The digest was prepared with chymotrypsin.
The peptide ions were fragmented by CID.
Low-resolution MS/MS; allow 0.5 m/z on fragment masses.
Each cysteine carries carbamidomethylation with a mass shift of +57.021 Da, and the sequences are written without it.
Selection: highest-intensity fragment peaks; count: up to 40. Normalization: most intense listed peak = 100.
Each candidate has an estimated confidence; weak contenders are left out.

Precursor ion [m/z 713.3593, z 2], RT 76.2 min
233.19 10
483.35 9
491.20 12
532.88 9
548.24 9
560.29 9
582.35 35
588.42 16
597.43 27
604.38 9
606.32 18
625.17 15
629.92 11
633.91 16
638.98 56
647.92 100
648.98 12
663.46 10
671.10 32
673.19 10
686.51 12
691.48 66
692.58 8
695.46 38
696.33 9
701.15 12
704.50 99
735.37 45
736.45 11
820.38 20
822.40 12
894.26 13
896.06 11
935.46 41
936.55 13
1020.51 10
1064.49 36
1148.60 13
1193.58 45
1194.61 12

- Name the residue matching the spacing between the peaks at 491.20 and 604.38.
  Peak-to-peak difference 113.18; matches leucine or isoleucine (L/I), residue mass 113.08.

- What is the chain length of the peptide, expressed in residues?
  It contains 12 residues.

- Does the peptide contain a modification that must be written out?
  No.

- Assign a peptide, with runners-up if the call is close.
  NYKTVESLEETL 0.99

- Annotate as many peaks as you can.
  {"233.19": "y2", "491.20": "y4", "532.88": "b9 2+", "588.42": "b5-H2O or b10-H2O 2+", "597.43": "b10 2+", "604.38": "y5", "606.32": "b5", "647.92": "b11 2+", "691.48": "y6", "692.58": "y6 M+1", "704.50": "precursor-H2O 2+", "735.37": "b6", "736.45": "b6 M+1", "820.38": "y7", "822.40": "b7", "935.46": "b8", "936.55": "b8 M+1", "1020.51": "y9", "1064.49": "b9", "1148.60": "y10", "1193.58": "b10", "1194.61": "b10 M+1"}